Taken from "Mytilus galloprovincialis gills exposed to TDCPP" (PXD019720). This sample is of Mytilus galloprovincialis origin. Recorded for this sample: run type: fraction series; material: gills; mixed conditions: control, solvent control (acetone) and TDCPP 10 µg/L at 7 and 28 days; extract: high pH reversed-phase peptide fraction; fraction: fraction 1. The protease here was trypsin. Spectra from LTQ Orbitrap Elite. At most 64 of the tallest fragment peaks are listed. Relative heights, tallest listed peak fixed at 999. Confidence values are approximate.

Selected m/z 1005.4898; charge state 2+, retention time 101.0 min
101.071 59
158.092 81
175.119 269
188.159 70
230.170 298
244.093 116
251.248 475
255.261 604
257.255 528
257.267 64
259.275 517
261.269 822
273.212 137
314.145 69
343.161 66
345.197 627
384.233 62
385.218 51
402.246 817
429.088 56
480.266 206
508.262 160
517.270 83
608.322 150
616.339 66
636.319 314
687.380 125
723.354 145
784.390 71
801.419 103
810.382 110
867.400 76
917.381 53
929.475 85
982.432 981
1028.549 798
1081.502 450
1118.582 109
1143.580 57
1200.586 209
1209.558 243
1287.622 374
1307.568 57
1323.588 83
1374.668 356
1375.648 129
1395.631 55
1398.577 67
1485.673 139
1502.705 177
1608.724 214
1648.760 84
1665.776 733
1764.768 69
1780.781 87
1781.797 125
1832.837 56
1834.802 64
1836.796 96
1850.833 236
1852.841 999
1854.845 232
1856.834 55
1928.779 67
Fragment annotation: 175.119 [y1+ +R], 402.246 [y3+ +QV], 517.270 [y4+ +D], 616.339 [y5+ +V], 687.380 [y6+ +A], 801.419 [y7+ +N], 929.475 [y8+ +Q], 1028.549 [y9+ +V], 1143.580 [y10+ +D], 1200.586 [y11+ +G], 1287.622 [y12+ +S], 1374.668 [y13+ +S], 1502.705 [y14+ +Q], 1665.776 [y15+ +Y], 345.197 [b1+ +[TMT6plex]-D], 508.262 [b2+ +Y], 636.319 [b3+ +Q], 723.354 [b4+ +S], 810.382 [b5+ +S], 867.400 [b6+ +G], 982.432 [b7+ +D], 1081.502 [b8+ +V], 1209.558 [b9+ +Q], 1323.588 [b10+ +N], 1608.724 [b13+ +AVD], 158.092 [y1-NH3+], 384.233 [y3-H2O+], 385.218 [y3-NH3+], 784.390 [y7-NH3+], 1485.673 [y14-NH3+], 1648.760 [y15-NH3+], 480.266 [a2+], 608.322 [a3+], 244.093 [internal DQ], 314.145 [internal QNA], 343.161 [internal DVQ], 101.071 [imm(Q)], 230.170 [cleaved tag]
Best match: [TMT6plex]-DYQSSGDVQNAVDQVR (prob. 99%)
Modified residues: a TMT 6/10/11-plex tag on the N-terminus; Molecular formula: C80[13C]4H133N24[15N]O32; Backbone bonds with an ion: 14 of 15; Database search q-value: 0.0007; From protein: Collagen, type VI, alpha (MGAL_10B022863, A0A8B6H779); Neutral mass: 2008.965 Da; Residues whose order the peaks leave open: Q14-V15